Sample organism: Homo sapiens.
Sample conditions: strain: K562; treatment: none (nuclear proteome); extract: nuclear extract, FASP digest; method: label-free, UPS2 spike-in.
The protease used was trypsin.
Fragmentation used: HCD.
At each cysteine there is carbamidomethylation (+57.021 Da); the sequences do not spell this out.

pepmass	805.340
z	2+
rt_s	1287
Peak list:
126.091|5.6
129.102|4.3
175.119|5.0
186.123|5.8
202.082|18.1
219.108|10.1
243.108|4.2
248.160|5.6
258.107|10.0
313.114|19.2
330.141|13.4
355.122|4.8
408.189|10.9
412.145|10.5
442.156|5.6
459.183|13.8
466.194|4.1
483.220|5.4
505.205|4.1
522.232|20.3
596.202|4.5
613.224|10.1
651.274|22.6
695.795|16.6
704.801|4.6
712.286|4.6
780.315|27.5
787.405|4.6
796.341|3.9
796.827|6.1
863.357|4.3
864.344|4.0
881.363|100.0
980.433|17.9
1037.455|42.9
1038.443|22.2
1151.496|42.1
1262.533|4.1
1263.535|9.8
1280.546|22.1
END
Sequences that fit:
- SNQENGVTEENCTK: 0.99
Modified residues: only the fixed ones
Molecular formula: C61H100N20O29S
Monoisotopic mass: 1608.6686 Da
Share of listed intensity explained: 83%
Protein's organism: Homo sapiens
Peak annotations:
* 129.102 = y(1)-H2O
* 202.082 = b(2)
* 243.108 = internal NQ
* 248.160 = y(2)
* 258.107 = internal QE
* 313.114 = b(3)-NH3
* 330.141 = b(3)
* 408.189 = y(3)
* 442.156 = b(4)-NH3
* 459.183 = b(4)
* 505.205 = y(4)-NH3
* 522.232 = y(4)
* 613.224 = b(6)-NH3
* 651.274 = y(5)
* 695.795 = y(12)-H2O 2+
* 704.801 = y(12) 2+
* 712.286 = b(7)-NH3
* 780.315 = y(6)
* 796.341 = prec-H2O 2+
* 796.827 = prec-NH3 2+
* 863.357 = y(7)-H2O
* 864.344 = y(7)-NH3
* 881.363 = y(7)
* 980.433 = y(8)
* 1037.455 = y(9)
* 1151.496 = y(10)
* 1262.533 = y(11)-H2O
* 1280.546 = y(11)